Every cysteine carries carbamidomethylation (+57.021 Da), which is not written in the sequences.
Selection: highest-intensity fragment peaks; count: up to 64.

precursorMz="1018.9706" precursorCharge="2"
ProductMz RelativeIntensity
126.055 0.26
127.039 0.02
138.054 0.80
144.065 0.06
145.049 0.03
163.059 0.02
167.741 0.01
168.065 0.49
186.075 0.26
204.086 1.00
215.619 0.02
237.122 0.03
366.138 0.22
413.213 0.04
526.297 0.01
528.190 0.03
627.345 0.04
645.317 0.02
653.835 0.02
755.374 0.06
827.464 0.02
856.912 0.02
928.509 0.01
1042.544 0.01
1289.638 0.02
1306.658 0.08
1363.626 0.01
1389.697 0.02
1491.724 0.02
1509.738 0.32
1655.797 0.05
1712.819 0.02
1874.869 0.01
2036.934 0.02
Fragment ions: 138.054 HexNAc fragment, 144.065 HexNAc fragment, 168.065 HexNAc-2H2O, 186.075 HexNAc-H2O, 204.086 HexNAc, 237.122 a2, 366.138 HexHexNAc, 413.213 y3, 526.297 y4, 528.190 Hex2HexNAc, 627.345 y5, 653.835 Y0 2+, 755.374 Y1 2+, 827.464 y7, 856.912 Y2 2+, 928.509 y8, 1042.544 y9, 1306.658 Y0, 1509.738 Y1, 1712.819 Y2, 1874.869 Y3, 2036.934 Y4
Proposed sequence: TYNTSITIHEK carrying about 730 Da of N-glycan of unsettled composition
Conf.: 90%
Neutral mass: 2035.927 Da

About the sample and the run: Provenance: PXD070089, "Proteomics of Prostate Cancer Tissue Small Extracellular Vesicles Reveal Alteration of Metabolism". Taxon: Mus musculus. The study compares the proteome of small extracellular vesicles isolated from orthotopic prostate tumours in nude mice with those from normal prostate tissue, to find metabolic changes linked to prostate cancer. Tumours came from implanted luciferase-labelled prostate cancer cells, and tissues were harvested after four weeks. sEVs isolated by ultracentrifugation with an iodixanol cushion; urea lysis, reduction and alkylation, acetone precipitation, trypsin digestion, C18 desalting; label-free LC-MS/MS on a Q Exactive HF. Proteins were cut into peptides with trypsin. Spectra were recorded on Q Exactive HF using HCD fragmentation.